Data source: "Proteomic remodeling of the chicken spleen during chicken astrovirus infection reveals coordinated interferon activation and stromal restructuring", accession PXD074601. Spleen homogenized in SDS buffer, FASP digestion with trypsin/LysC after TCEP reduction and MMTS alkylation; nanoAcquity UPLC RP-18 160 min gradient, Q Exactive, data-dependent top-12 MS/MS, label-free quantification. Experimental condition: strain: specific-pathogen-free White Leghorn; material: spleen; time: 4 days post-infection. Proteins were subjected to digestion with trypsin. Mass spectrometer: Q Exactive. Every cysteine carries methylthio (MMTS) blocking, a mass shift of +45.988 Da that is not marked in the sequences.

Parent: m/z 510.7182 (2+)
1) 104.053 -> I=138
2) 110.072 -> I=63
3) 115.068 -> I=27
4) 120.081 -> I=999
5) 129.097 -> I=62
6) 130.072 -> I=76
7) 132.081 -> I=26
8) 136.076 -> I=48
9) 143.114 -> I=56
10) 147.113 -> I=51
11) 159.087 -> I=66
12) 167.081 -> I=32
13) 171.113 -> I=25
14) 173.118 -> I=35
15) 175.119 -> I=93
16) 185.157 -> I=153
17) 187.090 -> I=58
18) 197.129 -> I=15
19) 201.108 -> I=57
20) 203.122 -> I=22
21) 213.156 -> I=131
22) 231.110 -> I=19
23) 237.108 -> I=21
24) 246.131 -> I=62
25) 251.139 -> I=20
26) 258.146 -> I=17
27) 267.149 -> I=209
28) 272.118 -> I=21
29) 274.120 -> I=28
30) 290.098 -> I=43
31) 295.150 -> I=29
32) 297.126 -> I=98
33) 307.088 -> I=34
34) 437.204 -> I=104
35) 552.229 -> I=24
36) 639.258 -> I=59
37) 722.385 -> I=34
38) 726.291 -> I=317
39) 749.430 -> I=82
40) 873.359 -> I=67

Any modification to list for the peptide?
Modifications to report: none.

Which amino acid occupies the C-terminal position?
It is arginine (R).

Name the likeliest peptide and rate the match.
FFSSDICR
Conf.: high
Not ruled out: none in contention

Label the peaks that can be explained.
120.081 → immonium F
175.119 → y1
267.149 → a2
290.098 → int. SSD
307.088 → y2-NH3
437.204 → y3
552.229 → y4
639.258 → y5
726.291 → y6
873.359 → y7

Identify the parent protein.
Platelet glycoprotein 4 (RCJMB04_5p23, Q5ZLI8), residues 265 to 272 (other genes whose proteins hold it: 2).

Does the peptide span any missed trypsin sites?
None present.

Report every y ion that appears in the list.
y1, y3, y4, y5, y6 and y7.

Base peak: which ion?
m/z 120.081 = immonium F; the immonium ion of phenylalanine.